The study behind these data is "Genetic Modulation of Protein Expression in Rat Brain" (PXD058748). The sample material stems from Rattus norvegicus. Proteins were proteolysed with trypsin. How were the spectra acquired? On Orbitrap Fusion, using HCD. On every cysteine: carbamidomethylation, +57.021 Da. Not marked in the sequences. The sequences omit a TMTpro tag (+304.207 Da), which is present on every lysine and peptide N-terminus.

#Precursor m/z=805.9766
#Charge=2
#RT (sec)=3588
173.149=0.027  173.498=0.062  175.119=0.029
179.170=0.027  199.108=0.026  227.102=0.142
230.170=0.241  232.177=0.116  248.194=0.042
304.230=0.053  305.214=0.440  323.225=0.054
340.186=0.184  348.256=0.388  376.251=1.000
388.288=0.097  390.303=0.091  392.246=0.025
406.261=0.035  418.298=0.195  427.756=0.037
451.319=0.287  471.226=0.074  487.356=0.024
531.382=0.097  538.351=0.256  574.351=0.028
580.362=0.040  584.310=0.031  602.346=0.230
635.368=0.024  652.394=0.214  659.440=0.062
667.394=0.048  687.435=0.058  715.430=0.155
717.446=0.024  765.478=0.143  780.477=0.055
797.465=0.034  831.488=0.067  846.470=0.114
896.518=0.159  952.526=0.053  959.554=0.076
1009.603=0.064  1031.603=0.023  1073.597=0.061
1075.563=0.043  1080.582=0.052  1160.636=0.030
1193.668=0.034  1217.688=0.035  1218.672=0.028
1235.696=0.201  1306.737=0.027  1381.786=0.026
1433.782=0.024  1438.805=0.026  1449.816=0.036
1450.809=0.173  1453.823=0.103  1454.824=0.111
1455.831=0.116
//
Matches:
- APEIMLNSK, probability 0.99
Elemental formula: C59[13C]14H125N13[15N]4O20S; Calculated monoisotopic mass: 1609.9359 Da; Precursor error: +1.7 ppm; Residues the ladder does not order: P2-E3
Peak labels: 199.11 = int(PE-28); 227.10 = int(PE); 305.21 = whole tag; 340.19 = int(PEI); 348.26 = a1; 376.25 = b1; 451.32 = y1; 471.23 = int(PEIM); 538.35 = y2; 574.35 = a3; 584.31 = int(PEIML); 602.35 = b3; 635.37 = y3-17; 652.39 = y3; 687.44 = a4; 715.43 = b4; 765.48 = y4; 797.47 = precursor-17(2+); 846.47 = b5; 896.52 = y5; 959.55 = b6; 1009.60 = y6; 1073.60 = b7; 1160.64 = b8; 1217.69 = y8-18; 1218.67 = y8-17; 1235.70 = y8